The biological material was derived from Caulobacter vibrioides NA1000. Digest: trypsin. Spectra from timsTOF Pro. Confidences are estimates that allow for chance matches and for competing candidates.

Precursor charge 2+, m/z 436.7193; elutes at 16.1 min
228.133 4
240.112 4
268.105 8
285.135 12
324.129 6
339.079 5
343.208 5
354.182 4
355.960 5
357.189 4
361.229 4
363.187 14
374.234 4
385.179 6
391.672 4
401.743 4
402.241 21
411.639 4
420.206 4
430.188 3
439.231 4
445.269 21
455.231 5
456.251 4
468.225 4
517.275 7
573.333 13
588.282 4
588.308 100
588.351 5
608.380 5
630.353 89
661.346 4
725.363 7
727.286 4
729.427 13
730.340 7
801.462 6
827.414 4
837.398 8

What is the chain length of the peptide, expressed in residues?
7 residues long.

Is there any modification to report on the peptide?
Nope.

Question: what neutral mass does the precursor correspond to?
M = (m/z − 1.00728) × 2 = 871.424 Da.

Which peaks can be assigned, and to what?
402.24 [y3 +NIR] | 517.28 [y4 +D] | 588.31 [y5 +A] | 725.36 [y6 +H] | 363.19 [y6^2+] | 285.14 [b2 +FH] | 354.18 [y6-H2O^2+] | 324.13 [HAD internal]

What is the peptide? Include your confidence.
1. FHADNIR (prob. 0.95)

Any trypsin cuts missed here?
Missed sites: 0.

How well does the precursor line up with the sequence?
Using the theoretical m/z of 436.7223, one obtains an error of -6.9 ppm.